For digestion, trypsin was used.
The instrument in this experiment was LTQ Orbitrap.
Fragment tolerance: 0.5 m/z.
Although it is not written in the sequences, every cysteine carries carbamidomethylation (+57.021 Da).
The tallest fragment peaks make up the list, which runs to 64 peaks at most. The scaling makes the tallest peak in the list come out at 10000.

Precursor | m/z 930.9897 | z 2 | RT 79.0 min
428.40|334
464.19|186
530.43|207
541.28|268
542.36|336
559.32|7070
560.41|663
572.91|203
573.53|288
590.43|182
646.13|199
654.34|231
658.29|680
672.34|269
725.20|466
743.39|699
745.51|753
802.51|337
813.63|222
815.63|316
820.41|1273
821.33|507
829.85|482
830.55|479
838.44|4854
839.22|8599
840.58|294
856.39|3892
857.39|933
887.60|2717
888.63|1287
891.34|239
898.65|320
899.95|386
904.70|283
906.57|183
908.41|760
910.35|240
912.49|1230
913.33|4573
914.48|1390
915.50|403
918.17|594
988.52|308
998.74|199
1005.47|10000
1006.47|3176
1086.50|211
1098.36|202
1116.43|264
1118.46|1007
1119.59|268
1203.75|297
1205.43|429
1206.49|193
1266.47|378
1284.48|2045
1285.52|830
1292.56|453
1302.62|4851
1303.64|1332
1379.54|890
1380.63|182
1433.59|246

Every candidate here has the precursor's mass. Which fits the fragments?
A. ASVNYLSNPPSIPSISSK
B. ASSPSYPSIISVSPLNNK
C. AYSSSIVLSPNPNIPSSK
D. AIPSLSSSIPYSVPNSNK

Option D: AIPSLSSSIPYSVPNSNK. For the b and y ions, the match counts are 3 for A, 2 for B, 6 for C and 15 for D.

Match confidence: confident
Fragment assignments: 1005.47 y9; 839.22 y16^2; 559.32 y5; 838.44 b9-H2O; 1302.62 b13; 856.39 b9; 1006.47 y9 M+1; 1303.64 b13 M+1; 1118.46 y10; 857.39 b9 M+1; 1379.54 y13; 908.41 y8; 743.39 b8; 658.29 y6; 560.41 y5 M+1; 1292.56 y12; 988.52 y9-NH3; 1119.59 y10 M+1; 1116.43 b11; 891.34 y8-NH3; 464.19 b5-H2O; 1380.63 y13 M+1